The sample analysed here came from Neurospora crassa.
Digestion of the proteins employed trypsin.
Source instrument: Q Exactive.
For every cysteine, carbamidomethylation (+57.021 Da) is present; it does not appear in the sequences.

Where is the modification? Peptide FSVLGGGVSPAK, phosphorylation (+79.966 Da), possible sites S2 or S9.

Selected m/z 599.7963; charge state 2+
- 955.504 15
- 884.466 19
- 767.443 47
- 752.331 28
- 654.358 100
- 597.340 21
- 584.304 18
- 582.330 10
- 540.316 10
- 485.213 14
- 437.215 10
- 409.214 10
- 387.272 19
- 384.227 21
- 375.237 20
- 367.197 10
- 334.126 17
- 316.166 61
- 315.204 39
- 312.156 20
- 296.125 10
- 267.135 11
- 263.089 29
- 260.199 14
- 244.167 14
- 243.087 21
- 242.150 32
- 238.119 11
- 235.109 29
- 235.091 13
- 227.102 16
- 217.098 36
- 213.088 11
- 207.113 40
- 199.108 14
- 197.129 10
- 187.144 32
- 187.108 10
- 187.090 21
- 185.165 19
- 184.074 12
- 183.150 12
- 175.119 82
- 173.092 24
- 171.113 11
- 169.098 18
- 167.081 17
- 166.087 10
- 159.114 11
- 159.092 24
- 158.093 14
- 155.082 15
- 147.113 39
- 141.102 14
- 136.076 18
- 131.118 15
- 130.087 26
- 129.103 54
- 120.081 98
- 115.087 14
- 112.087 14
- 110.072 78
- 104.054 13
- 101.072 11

b2 at 235.109 and y8 at 752.331 can be matched with the modification on S9, but not with it on S2. Localized to S9: FSVLGGGVS[Phospho]PAK.

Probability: 99%
Ions assigned: 147.113 y1; 315.204 y3; 752.331 y8; 235.109 b2; 129.103 y1-H2O; 130.087 y1-NH3; 384.227 y4-H3PO4; 540.316 y6-H3PO4; 597.340 y7-H3PO4; 654.358 y8-H3PO4; 767.443 y9-H3PO4; 217.098 b2-H2O; 316.166 b3-H2O; 207.113 a2; 120.081 Imm-F